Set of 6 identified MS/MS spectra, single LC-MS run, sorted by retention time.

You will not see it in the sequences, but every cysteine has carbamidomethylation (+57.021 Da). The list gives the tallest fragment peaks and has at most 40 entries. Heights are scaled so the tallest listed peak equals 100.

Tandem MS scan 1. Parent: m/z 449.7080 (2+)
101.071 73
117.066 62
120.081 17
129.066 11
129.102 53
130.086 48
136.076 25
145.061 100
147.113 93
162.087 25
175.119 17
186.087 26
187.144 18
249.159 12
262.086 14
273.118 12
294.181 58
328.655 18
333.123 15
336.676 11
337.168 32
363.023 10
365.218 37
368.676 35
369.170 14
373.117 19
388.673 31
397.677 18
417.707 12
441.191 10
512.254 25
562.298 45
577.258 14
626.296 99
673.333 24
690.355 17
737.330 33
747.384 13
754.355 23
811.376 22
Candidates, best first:
  SGQNM[+15.9949]AFK, probability 99%
Precursor mass error: -0.0 ppm | Share of listed intensity explained: 75% | Source protein: Small ribosomal subunit protein uS7c (rps7, P06360) | Organism: Marchantia polymorpha
Assignments:
ion	m/z
Q immonium	101.071
a2	117.066
F immonium	120.081
y1-18	129.102
y1-17	130.086
b2	145.061
y1	147.113
internal GQ	186.087
internal NM[+15.9949]	262.086
b3	273.118
y2	294.181
internal NM[+15.9949]A	333.123
y3	365.218
y6-17^2+	369.170
y7-17^2+	397.677
precursor-64^2+	417.707
precursor-17^2+	441.191
y4	512.254
y5-64	562.298
y5	626.296
y6-64	690.355
y6-17	737.330
y6	754.355
y7	811.376

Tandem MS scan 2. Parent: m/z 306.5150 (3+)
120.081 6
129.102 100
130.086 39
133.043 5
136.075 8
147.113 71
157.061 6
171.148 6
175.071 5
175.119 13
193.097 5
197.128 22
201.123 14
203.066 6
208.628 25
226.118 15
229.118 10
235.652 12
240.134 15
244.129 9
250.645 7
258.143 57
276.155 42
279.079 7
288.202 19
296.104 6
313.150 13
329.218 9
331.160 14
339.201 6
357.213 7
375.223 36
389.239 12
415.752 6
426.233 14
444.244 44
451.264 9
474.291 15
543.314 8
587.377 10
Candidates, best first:
  SDKIVVEK, probability 99%
Precursor mass error: +0.2 ppm | Share of listed intensity explained: 71%
Assignments:
ion	m/z
y1-18	129.102
y1-17	130.086
y1	147.113
a2	175.071
internal VE-28	201.123
b2	203.066
internal VE	229.118
internal DK	244.129
y2-18	258.143
y2	276.155
b3-18	313.150
b3	331.160
y3-18	357.213
y3	375.223
y7^2+	415.752
b4-18	426.233
b4	444.244
y4	474.291
b5	543.314
y5	587.377

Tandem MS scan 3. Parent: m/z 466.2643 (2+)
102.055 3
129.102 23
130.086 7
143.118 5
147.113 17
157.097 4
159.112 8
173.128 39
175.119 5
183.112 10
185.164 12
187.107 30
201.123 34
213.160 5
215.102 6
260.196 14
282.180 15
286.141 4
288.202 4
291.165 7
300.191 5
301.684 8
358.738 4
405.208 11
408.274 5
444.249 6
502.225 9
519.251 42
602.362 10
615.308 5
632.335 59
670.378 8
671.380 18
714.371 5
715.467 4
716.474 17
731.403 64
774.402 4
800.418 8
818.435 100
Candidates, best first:
  ISVINNGSK, probability 99%
Precursor mass error: +0.6 ppm | Share of listed intensity explained: 80% | Source protein: Uncharacterized protein (Mp_1g04340, A0AAF6ALE8) | Organism: Marchantia polymorpha
Assignments:
ion	m/z
y1-18	129.102
y1-17	130.086
y1	147.113
internal SV-28	159.112
a2	173.128
b2-18	183.112
internal VI-28	185.164
internal SV	187.107
b2	201.123
internal VI	213.160
b3-18	282.180
y3	291.165
b3	300.191
y4	405.208
y5-17	502.225
y5	519.251
y6-17	615.308
y6	632.335
y7-17	714.371
y7	731.403
y8-18	800.418
y8	818.435

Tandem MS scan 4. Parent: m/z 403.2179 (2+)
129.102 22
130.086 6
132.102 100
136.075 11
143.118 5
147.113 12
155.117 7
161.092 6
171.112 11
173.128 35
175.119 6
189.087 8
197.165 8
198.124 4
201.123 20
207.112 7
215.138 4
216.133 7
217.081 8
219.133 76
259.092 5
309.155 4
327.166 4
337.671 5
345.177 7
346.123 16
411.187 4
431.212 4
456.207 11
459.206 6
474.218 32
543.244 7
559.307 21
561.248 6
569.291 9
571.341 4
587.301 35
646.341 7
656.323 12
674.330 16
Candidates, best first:
  KSEEISL, probability 99%
Precursor mass error: -2.0 ppm | Share of listed intensity explained: 71% | Source protein: Sec-independent protein translocase protein TATB, chloroplastic (AXG93_3472s1130, A0A176WMV6) | Organism: Marchantia polymorpha
Assignments:
ion	m/z
y1	132.102
internal SE-28	189.087
b2-18	198.124
y2-18	201.123
b2	216.133
internal SE	217.081
y2	219.133
internal EE	259.092
b3-18	327.166
b6^2+	337.671
b3	345.177
internal SEE	346.123
b4-18	456.207
internal SEEI	459.206
b4	474.218
a5	559.307
b5-18	569.291
b5	587.301
a6	646.341
b6-18	656.323
b6	674.330

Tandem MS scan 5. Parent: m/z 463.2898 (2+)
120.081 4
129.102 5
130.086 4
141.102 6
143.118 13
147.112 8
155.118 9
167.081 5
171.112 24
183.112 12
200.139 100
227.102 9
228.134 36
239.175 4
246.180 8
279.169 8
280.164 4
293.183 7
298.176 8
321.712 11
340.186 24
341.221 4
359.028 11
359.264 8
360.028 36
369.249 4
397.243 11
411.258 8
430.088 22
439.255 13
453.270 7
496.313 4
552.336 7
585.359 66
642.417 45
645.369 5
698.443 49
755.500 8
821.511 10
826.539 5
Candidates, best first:
  NIIPELVK, probability 99%
Precursor mass error: +0.7 ppm | Share of listed intensity explained: 55%
Assignments:
ion	m/z
y1-18	129.102
y1-17	130.086
y1	147.112
a2	200.139
internal PE	227.102
b2	228.134
y2	246.180
y5^2+	293.183
internal IPE	340.186
b3	341.221
y3	359.264
internal PELV	439.255
internal IIPE	453.270
y5	585.359
y6	698.443

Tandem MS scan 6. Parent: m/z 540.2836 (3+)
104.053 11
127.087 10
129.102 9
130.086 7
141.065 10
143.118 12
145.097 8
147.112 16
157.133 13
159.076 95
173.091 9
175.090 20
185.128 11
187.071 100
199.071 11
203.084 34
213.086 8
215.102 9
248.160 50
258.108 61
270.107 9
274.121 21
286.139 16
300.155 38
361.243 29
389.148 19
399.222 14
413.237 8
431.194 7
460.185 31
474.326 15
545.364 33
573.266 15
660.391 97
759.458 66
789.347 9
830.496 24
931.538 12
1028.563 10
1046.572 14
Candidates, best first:
  DAAMALDTAVDALITK, probability 99%
Precursor mass error: +0.4 ppm | Share of listed intensity explained: 94%
Assignments:
ion	m/z
M immonium	104.053
y1-18	129.102
y1-17	130.086
internal TA-28	145.097
y1	147.112
internal AL-28	157.133
a2	159.076
internal TA	173.091
internal AM-28	175.090
internal AL	185.128
b2	187.071
internal AM	203.084
internal VD	215.102
y2	248.160
b3	258.108
internal AAM	274.121
internal AVD	286.139
internal ALD	300.155
y3	361.243
b4	389.148
internal VDAL	399.222
internal DALI	413.237
internal MALD	431.194
b5	460.185
y4	474.326
y5	545.364
b6	573.266
y6	660.391
y7	759.458
b8	789.347
y8	830.496
y9	931.538
y10-18	1028.563
y10	1046.572

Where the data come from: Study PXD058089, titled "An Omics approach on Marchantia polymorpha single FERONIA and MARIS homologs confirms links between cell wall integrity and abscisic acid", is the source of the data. Sample species: Marchantia polymorpha. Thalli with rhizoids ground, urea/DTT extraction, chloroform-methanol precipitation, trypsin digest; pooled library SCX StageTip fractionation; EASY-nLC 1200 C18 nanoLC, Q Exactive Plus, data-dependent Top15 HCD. The sample: run type: fraction series; material: thallus with rhizoids; pooled conditions: Tak-1, Tak-2, Mpfer-1, Mpmri-1; extract: strong cation exchange fractionation; fraction: SCX fraction 5. Proteins were proteolysed with trypsin. Peptides were fragmented with HCD and the spectra were recorded on Q Exactive Plus.